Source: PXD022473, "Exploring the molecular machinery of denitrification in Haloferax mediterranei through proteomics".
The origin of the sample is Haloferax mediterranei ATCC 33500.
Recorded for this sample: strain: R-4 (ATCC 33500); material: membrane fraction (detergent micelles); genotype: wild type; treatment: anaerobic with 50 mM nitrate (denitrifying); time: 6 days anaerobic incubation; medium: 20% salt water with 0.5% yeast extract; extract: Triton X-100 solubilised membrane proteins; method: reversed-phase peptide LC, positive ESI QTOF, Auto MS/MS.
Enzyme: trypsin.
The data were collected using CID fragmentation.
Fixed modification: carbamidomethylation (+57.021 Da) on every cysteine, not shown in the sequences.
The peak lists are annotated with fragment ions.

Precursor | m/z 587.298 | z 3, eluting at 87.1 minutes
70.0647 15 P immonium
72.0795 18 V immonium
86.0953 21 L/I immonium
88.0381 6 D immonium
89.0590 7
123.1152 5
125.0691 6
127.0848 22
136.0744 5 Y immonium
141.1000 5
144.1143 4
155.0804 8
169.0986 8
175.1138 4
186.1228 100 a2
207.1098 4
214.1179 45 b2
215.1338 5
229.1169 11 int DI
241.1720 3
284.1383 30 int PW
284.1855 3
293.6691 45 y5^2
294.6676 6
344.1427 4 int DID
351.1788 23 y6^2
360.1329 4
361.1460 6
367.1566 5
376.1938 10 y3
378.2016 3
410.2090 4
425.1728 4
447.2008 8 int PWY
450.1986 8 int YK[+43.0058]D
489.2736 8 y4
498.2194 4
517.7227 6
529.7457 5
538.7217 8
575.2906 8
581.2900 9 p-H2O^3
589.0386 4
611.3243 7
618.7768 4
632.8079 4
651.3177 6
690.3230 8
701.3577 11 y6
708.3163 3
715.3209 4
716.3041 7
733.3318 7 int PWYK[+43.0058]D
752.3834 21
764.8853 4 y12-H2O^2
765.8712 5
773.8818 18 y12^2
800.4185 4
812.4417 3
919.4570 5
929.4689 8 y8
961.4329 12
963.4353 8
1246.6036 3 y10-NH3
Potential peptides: {"NVPWYK[+43.0058]DIDPLNSR": "40%"}
Measured neutral mass: 1758.872 Da